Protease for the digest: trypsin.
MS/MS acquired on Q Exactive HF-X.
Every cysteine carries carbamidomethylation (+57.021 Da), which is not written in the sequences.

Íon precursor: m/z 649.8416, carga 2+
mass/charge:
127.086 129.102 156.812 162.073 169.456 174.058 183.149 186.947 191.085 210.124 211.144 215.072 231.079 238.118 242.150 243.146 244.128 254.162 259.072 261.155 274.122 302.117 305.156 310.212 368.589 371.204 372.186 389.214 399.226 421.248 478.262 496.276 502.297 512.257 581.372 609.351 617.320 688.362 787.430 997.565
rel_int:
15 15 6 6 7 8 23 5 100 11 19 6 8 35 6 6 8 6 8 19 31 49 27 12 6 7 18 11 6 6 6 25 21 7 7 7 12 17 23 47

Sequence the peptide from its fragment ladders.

The 2+ precursor at m/z 649.8416 corresponds to a neutral mass of 1297.669 Da.

The y ions, taken from the C-terminus, build up from water plus a proton (19.018):
y2 261.155: +242.137 = a gap that fits E + L/I, or K + N (order open)
y3 389.214: +128.059 = Q
y4 502.297: +113.083 = L/I
y5 617.320: +115.023 = D
y6 688.362: +71.042 = A
y7 787.430: +99.068 = V
y9 997.565: +210.135 = a gap that fits L/I + P (order open)
MH+ minus the last y ion: 301.11 = a gap that fits D + W (order open)

From the N-terminus, the b series, with one proton (1.007) as its origin:
b1 174.058: +173.051 = M(+15.99) with the terminal +26.02
b2 302.117: +128.059 = Q
b4 512.257: +210.140 = a gap that fits L/I + P (order open)

Sequence with mass gaps: (+26)-M(ox)Q{210.140}VADLQ{242.137}. Leu and Ile weigh the same, so both are written L.

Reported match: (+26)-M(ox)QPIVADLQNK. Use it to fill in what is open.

210.140: PI, 210.137 by calculation
242.137: NK, 242.138 by calculation
The whole peptide comes to 1297.670 Da, against 1297.669 measured.

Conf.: 90%
Identified fragments: 261.155 [y2], 389.214 [y3], 502.297 [y4], 617.320 [y5], 688.362 [y6], 787.430 [y7], 997.565 [y9], 174.058 [b1], 302.117 [b2], 512.257 [b4], 129.102 [y1-H2O], 243.146 [y2-H2O], 244.128 [y2-NH3], 371.204 [y3-H2O], 372.186 [y3-NH3], 238.118 [b2-CH4SO], 274.122 [a2], 183.149 [int PI-CO], 211.144 [int PI], 242.150 [int LQ], 310.212 [int PIV], 399.226 [int IVAD], 496.276 [int PIVAD]